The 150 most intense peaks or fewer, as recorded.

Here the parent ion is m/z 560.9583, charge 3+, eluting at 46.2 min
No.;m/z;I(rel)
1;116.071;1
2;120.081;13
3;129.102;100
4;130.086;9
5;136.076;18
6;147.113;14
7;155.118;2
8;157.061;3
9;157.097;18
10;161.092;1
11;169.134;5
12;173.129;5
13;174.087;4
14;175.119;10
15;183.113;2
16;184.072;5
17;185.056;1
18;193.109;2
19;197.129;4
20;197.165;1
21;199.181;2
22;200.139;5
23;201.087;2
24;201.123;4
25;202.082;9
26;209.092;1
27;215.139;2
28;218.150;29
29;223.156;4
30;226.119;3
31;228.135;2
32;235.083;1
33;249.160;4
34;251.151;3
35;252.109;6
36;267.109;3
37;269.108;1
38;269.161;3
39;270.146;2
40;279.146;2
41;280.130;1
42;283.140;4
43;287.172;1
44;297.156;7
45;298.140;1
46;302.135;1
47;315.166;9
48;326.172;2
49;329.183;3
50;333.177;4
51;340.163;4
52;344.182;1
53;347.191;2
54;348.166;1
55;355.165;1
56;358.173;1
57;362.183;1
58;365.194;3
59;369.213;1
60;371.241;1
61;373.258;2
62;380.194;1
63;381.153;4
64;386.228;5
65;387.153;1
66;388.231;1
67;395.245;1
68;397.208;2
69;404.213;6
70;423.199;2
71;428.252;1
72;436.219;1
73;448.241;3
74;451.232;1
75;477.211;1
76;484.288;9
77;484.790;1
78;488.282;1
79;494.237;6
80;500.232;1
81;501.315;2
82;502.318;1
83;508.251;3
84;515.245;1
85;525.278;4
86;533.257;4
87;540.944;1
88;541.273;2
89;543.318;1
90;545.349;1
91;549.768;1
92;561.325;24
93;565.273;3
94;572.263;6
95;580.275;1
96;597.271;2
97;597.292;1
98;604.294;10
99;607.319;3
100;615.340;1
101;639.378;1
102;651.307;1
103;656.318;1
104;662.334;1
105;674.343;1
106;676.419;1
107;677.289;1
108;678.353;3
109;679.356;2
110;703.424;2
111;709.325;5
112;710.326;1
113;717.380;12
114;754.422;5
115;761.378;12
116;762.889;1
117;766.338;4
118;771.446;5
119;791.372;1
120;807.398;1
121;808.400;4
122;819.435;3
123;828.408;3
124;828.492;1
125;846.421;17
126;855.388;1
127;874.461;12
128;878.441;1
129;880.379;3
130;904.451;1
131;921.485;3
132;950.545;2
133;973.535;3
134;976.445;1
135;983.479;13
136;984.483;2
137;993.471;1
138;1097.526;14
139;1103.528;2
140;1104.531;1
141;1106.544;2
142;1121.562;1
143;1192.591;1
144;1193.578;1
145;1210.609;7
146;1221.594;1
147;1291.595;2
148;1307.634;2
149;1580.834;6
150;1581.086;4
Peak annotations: y1 (147.113), y2 (218.150), y3 (333.177), y4 (404.213), y5 (533.257), y6 (604.294), y7 (717.380), y8 (846.421), y9 (983.479), y10 (1097.526), y11 (1210.609), y14++ (762.889), b2 (157.097), b4 (358.173), y1-NH3 (130.086), y2-H2O (200.139), y2-NH3 (201.123), y3-H2O (315.166), y5-H2O (515.245), y8-H2O (828.408), y11-H2O (1192.591), y11-NH3 (1193.578), y11-NH3++ (597.292), b4-H2O (340.163), a2 (129.102), internal NS-CO (174.087), internal NS-H2O (184.072), internal AE (201.087), internal NS (202.082), internal IN (228.135), internal NH (252.109), internal HE (267.109), internal HEL-H2O (362.183), internal INH (365.194), internal HEL (380.194), internal NHE (381.153), internal AEAD (387.153), internal NSII (428.252), internal HELA (451.232), internal INHE (494.237), y9 isotope (984.483)
Putative peptide: GVNSIINHELAEADAK
ID confidence: high
Lower-ranked matches: nothing close
Mods: none; Matched intensity: 52%; Observed mass: 1679.853 Da
Looks chimeric with: NKPNAMEDDFDPVPEITRR (4+), giving y1 (175.119), b5 (525.278), y4 (545.349), b6 (656.318), y6 (771.446)

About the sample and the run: The origin of the sample is Schistosoma mansoni. The sample: material: esophageal fragment; time: adult, 45 days after mouse infection. The peptides come from proteins digested with trypsin.